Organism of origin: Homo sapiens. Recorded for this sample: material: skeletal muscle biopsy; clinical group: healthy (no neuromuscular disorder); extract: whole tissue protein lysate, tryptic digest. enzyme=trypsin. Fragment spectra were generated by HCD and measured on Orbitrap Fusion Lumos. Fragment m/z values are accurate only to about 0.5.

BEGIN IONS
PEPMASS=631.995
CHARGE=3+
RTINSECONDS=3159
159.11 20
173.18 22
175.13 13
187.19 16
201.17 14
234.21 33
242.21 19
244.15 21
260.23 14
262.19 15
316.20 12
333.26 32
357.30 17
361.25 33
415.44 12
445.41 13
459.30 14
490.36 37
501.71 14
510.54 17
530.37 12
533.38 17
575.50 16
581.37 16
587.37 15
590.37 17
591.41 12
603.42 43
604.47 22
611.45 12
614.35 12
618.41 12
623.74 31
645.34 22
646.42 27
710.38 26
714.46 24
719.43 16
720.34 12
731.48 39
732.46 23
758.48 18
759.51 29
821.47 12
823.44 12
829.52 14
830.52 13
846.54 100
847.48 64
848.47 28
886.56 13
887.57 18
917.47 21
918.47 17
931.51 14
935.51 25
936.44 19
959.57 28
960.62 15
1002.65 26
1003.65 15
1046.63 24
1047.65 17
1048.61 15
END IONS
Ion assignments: y2 +LK = 260.23; y3 +T = 361.25; y4 +E = 490.36; y5 +L = 603.42; y6 +Q = 731.48; y7 +D = 846.54; y8 +L = 959.57; y9 +S = 1046.63; b2 +IK = 242.21; b5 +NAY = 590.37; b6 +E = 719.43; b8 +ES = 935.51; b11++ +LDQ = 646.42; y6-NH3 = 714.46; y7-NH3 = 829.52; b8-H2O = 917.47; b8-H2O++ = 459.30; y5 isotope = 604.47; y6 isotope = 732.46; y7 isotope = 847.48; b8 isotope = 936.44; y8 isotope = 960.62; y9 isotope = 1047.65
Sequences that fit: {"IKNAYEESLDQLETLK": "99%"}
Monoisotopic mass: 1892.9731 Da
Cleavages seen: 11 of 15
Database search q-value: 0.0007
Neutral mass: 1892.963 Da